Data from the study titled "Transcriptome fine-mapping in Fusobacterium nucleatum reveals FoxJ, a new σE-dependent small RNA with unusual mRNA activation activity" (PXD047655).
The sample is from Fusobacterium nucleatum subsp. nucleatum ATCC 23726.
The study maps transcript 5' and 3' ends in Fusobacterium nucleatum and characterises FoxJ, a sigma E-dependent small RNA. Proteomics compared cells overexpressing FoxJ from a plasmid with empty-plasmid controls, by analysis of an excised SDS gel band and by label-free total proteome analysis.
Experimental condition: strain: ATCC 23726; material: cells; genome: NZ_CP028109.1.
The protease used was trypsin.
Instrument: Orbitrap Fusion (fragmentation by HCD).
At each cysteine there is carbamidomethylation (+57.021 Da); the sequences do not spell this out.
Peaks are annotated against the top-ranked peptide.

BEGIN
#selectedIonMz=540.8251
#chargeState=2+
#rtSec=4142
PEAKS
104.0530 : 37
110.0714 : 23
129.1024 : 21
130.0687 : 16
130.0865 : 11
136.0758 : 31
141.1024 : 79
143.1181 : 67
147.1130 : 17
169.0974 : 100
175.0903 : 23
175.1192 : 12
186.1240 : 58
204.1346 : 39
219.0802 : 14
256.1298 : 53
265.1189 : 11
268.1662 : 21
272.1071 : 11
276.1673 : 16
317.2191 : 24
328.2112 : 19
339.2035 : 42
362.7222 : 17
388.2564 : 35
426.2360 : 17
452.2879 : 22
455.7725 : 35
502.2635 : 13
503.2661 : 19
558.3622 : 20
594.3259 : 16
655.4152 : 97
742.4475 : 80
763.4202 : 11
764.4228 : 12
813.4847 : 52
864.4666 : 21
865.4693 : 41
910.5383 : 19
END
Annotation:
169.0974: int(PA)
655.4152: y7
742.4475: y8
141.1024: int(PA-CO)
143.1181: a2
186.1240: y2-H2O
256.1298: int(PAS)
813.4847: y9
339.2035: b4
204.1346: y2
388.2564: y4
455.7725: y10++
317.2191: y3
452.2879: int(PGIAI)
268.1662: b3
129.1024: y1-H2O
558.3622: y6
328.2112: y7++
910.5383: y10
362.7222: y8-H2O++
147.1130: y1
426.2360: b5
130.0865: y1-NH3
Possible peptides:
1. GIPASPGIAIGK, probability 0.99
Modified residues: none; Chemical formula: C49H85N13O14; Monoisotopic mass: 1079.6339 Da; Share of listed intensity explained: 74%; Backbone bonds with an ion: 9 of 11; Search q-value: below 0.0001; Species: Fusobacterium nucleatum; Precursor neutral mass: 1079.636 Da